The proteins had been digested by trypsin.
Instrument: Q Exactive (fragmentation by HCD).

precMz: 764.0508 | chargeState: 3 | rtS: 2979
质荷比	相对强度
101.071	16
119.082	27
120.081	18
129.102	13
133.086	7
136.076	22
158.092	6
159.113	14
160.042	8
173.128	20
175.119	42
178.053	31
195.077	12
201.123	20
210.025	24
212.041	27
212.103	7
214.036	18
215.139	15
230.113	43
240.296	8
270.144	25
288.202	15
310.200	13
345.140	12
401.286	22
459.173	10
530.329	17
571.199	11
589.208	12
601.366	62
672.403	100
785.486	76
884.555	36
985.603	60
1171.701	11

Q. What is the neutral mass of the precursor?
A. 2289.131 Da [(m/z − 1.00728) × 3].

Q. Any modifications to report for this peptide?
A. The answer is no.

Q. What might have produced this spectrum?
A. TQDDEVGDGTTSVTVLAAELLR (0.99)

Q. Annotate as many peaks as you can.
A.
- 101.071: Imm-Q
- 158.092: y1-NH3
- 173.128: int VT-CO
- 175.119: y1
- 201.123: int VT
- 212.103: b2-H2O
- 230.113: b2
- 288.202: y2
- 345.140: b3
- 401.286: y3
- 459.173: int DDEV
- 530.329: y4
- 571.199: b5-H2O
- 589.208: b5
- 601.366: y5
- 672.403: y6
- 785.486: y7
- 884.555: y8
- 985.603: y9
- 1171.701: y11

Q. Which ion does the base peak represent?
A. The ion at m/z 672.403 is y6, corresponding to the last 6 residues (AAELLR), charge 1+.

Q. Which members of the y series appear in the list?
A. y1, y2, y3, y4, y5, y6, y7, y8, y9 and y11.